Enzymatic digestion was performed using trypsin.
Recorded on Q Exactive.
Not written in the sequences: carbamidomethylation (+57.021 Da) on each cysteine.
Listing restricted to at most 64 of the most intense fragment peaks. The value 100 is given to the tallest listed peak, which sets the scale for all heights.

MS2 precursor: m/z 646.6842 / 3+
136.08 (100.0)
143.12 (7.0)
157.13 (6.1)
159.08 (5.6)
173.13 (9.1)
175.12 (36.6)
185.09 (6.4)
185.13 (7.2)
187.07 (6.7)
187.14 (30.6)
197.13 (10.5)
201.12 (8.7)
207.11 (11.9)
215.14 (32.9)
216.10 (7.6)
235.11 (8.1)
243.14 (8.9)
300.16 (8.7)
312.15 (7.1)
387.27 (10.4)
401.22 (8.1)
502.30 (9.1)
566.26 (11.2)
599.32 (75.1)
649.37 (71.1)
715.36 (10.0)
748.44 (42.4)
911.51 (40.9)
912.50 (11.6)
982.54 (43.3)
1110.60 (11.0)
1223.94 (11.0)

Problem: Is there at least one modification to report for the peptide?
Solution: No, none.

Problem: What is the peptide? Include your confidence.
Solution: LTSPTSQIQAYVFDVIR - 0.99

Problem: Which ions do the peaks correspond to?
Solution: 175.12 is y1 +R | 387.27 is y3 +VI | 502.30 is y4 +D | 649.37 is y5 +F | 748.44 is y6 +V | 911.51 is y7 +Y | 982.54 is y8 +A | 1110.60 is y9 +Q | 215.14 is b2 +LT | 715.36 is b7 | 197.13 is b2-H2O | 187.14 is a2 | 185.09 is internal SP | 207.11 is internal AY-CO | 216.10 is internal SQ | 235.11 is internal AY | 136.08 is Y immonium